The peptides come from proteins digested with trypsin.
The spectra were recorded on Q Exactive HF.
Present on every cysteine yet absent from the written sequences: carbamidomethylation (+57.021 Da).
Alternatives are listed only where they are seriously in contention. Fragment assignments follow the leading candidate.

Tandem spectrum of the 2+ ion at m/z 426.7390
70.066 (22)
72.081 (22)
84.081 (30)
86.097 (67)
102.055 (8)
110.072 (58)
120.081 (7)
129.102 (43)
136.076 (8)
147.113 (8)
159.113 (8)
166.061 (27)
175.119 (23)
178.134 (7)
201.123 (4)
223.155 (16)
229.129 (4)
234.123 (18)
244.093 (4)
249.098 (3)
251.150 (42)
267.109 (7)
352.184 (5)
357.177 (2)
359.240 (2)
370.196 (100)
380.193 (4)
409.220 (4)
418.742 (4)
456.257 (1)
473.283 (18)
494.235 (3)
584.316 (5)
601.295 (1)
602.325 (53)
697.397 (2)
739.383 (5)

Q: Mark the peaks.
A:
- 86.097: imm L/I
- 102.055: imm E
- 110.072: imm H
- 175.119: y1
- 223.155: a2
- 229.129: y2-NH3
- 244.093: int EN
- 249.098: int HE-H2O
- 251.150: b2
- 267.109: int HE
- 357.177: int ENI
- 359.240: y3
- 370.196: y6++
- 380.193: b3
- 456.257: y4-NH3
- 473.283: y4
- 494.235: b4
- 584.316: y5-H2O
- 602.325: y5
- 739.383: y6

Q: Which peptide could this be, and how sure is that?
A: LHENIAR
Estimated confidence: high, 99%
Lower-ranked matches: none

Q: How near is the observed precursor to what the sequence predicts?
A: The m/z calculates to 426.7380, so the error is +2.5 ppm.

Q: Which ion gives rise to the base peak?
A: m/z 370.196 = y6++; the last 6 residues (HENIAR), charge 2+.

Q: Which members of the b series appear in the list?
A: b2, b3 and b4.

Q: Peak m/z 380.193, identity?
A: Identity of m/z 380.193: b3 - the first 3 residues (LHE), charge 1+.